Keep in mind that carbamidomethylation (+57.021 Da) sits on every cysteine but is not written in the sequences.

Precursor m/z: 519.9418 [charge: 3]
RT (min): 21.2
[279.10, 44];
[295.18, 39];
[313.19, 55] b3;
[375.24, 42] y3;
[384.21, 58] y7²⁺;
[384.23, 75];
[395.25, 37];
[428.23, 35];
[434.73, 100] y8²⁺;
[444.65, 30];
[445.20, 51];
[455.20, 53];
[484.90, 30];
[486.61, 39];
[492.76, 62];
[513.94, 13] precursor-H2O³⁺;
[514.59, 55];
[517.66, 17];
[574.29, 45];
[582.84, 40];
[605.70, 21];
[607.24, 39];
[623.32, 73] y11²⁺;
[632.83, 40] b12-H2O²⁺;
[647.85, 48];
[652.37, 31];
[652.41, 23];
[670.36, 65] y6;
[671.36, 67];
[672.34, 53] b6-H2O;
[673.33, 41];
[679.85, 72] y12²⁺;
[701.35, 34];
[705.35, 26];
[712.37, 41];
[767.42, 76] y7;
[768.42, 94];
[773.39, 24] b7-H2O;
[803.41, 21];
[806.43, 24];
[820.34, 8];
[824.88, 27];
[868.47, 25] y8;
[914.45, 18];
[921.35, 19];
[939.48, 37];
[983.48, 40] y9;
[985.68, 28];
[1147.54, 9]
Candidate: QALVYDTPASHVTR
P(correct): 0.99
Mods: none | Molecular formula: C68H108N20O22 | Mass error: +5.7 ppm | Share of listed intensity explained: 36% | Bond coverage: 7 of 13 | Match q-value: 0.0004 | Source protein: GTPase Der (CHLRE_03g172250v5, A0A2K3DX45) | Protein's organism: Chlamydomonas reinhardtii | Order taken from the database: Q1-A2, V4-Y5, A9-H11, V12-R14

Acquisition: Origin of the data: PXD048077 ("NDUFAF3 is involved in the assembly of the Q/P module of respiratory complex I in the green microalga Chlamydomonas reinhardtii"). Derived from Chlamydomonas reinhardtii. Sample conditions: material: purified mitochondria; extract: immunoprecipitation eluate. enzyme=trypsin. Analysis was carried out on Q Exactive.